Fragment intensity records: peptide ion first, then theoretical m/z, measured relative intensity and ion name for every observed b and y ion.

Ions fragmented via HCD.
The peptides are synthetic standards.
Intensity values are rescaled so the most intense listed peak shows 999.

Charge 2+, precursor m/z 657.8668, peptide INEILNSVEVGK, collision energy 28
845.473 (999) y8
357.177 (801) b3
228.134 (549) b2
732.389 (486) y7
1087.599 (401) y10
958.557 (342) y9
470.261 (256) b4
204.134 (224) y2
147.113 (209) y1
1201.642 (166) y11
618.346 (164) y6
303.203 (120) y3
432.245 (108) y4

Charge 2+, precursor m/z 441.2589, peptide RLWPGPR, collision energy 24
456.272 (999) b3
725.409 (746) y6
610.346 (650) b5
426.246 (545) y4
612.325 (411) y5
175.119 (338) y1
707.399 (238) b6
270.192 (117) b2
553.325 (75) b4
272.172 (42) y2
306.666 (42) y5++
305.677 (40) b5++
329.193 (31) y3

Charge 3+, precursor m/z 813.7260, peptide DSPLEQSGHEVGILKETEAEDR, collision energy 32
849.358 (999) y7
1013.987 (882) y18++
977.453 (768) y8
885.437 (707) y16++
720.316 (695) y6
175.119 (546) y1
1260.643 (516) y11
949.466 (508) y17++
1090.537 (438) y9
290.146 (420) y2
841.921 (417) y15++
1070.529 (397) y19++
489.230 (388) y8++
490.226 (360) y4
813.410 (312) y14++
300.119 (275) b3
1119.056 (251) y20++
413.203 (217) b4
545.772 (206) y9++
630.825 (200) y11++
619.268 (197) y5
542.246 (194) b5
1359.711 (170) y12
680.359 (166) y12++
1236.549 (157) b12
203.066 (135) b2
1349.633 (119) b13
744.881 (104) y13++
1488.754 (100) y13
1080.459 (83) b10
1203.622 (70) y10
1179.528 (64) b11
419.188 (61) y3
1462.717 (60) b14
602.314 (58) y10++
951.417 (34) b9
860.431 (33) b16++
618.778 (33) b12++

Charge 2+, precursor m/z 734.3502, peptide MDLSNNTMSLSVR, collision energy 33
247.075 (999) b2
1108.542 (699) y10
561.336 (520) y5
692.376 (509) y6
793.424 (474) y7
1021.510 (465) y9
907.467 (391) y8
361.219 (362) y3
175.119 (242) y1
360.159 (226) b3
474.303 (158) y4
1221.626 (119) y11
274.187 (95) y2
1336.653 (80) y12
447.191 (70) b4
675.277 (15) b6
611.316 (9) y11++
776.324 (4) b7
511.258 (4) y9++

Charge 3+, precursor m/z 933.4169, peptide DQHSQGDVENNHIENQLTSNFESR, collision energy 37
381.152 (999) b3
1324.613 (979) y11
262.151 (860) y2
840.385 (798) y7
953.469 (546) y8
1195.570 (546) y10
739.337 (491) y6
1437.697 (435) y12
468.184 (330) b4
175.119 (315) y1
1081.527 (270) y9
768.291 (258) b7
1224.488 (244) b11
538.262 (217) y4
652.305 (199) y5
867.359 (195) b8
244.093 (180) b2
681.277 (175) b12++
596.242 (154) b5
391.194 (146) y3
996.402 (106) b9
1110.445 (103) b10
787.882 (93) y13++
653.264 (90) b6
1574.756 (86) y13
802.340 (59) b14++
737.819 (53) b13++
1209.549 (44) y21++
859.362 (41) b15++
901.924 (39) y15++
1102.004 (38) y19++
844.903 (35) y14++
1015.980 (33) y17++
1361.547 (30) b12
1688.799 (28) y14
923.391 (27) b16++
612.747 (26) b11++
1166.033 (14) y20++
555.726 (14) b10++
384.649 (14) b7++
498.704 (11) b9++
1802.842 (11) y15
1030.457 (11) b18++